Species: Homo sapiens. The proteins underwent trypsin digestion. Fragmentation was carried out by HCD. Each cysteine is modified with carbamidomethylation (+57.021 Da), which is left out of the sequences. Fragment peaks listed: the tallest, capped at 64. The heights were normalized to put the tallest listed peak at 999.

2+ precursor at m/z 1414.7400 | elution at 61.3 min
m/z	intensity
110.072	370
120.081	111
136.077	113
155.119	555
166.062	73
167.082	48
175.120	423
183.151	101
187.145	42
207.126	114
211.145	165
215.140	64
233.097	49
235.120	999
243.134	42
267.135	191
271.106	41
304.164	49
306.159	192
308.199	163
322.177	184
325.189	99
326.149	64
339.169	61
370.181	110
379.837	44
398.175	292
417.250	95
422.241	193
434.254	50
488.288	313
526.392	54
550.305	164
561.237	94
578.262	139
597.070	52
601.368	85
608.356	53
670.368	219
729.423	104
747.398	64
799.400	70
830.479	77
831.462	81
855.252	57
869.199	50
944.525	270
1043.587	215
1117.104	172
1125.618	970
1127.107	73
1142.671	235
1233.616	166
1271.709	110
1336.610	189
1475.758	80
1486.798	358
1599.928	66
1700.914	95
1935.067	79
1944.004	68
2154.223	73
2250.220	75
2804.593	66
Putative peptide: [Acetyl]-LEMYPPLNQTLSQEVVNTQLALER, 99%
Molecular formula: C124H202N32O41S; Mass error: +8.1 ppm; Explained intensity: 53%; Cleavages seen: 14 of 23; Protein match: Centrosomal protein of 76 kDa (CEP76, Q8TAP6); Protein positions: 250-273; Taxon: Homo sapiens; Order not shown by the fragments: L1-Y4, P5-Q9, T10-L11, S12-Q13
Explained peaks: {"Y immonium": 136.08, "y1": 175.12, "internal PL-CO": 183.15, "internal TL-CO": 187.15, "internal PL": 211.15, "internal TL": 215.14, "internal LE": 243.13, "b2-H2O": 267.14, "y2": 304.16, "internal PPL": 308.20, "internal PLN": 325.19, "b3-H2O": 398.18, "y3": 417.25, "internal PPLN": 422.24, "y4": 488.29, "internal PPLNQ": 550.31, "b4-H2O": 561.24, "y5": 601.37, "y6": 729.42, "y7": 830.48, "y8": 944.53, "y9": 1043.59, "y20-NH3++": 1117.10, "y20++": 1125.62, "y10": 1142.67, "y11": 1271.71, "y13": 1486.80, "y15": 1700.91, "y20": 2250.22}